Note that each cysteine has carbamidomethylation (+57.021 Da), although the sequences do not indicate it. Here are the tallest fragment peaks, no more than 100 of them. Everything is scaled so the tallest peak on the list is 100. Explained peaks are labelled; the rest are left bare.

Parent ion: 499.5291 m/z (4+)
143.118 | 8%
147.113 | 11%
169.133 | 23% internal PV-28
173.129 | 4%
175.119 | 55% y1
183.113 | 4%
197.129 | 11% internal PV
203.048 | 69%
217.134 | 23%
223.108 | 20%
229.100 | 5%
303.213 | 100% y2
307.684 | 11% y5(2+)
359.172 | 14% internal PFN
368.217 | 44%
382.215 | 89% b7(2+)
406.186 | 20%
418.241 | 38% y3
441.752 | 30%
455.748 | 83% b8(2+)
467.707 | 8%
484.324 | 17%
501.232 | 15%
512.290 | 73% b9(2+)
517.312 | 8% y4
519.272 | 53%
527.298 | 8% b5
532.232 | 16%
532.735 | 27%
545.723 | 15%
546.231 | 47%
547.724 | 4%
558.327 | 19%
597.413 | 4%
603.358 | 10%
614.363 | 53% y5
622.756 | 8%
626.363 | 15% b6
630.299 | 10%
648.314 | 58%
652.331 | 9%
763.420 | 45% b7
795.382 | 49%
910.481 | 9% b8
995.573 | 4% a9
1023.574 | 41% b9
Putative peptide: AGIREVHFLPFNPVDKR - firm
Elemental formula: C92H143N27O23; Share of listed intensity explained: 53%; Bonds covered: 10 of 16; Precursor neutral mass: 1994.087 Da

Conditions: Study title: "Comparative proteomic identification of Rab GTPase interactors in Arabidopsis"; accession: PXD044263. The sample derives from Arabidopsis thaliana. Experimental condition: strain: Col-0; material: roots; treatment: naphthyl acetic acid; dose: 5 µM; time: 3 days after treatment (17 days growth); medium: 0.3x Murashige and Skoog, 1% sucrose, liquid; extract: anti-GFP co-immunoprecipitation of crosslinked microsomes. Cleaved with trypsin. Instrument of acquisition: Q Exactive.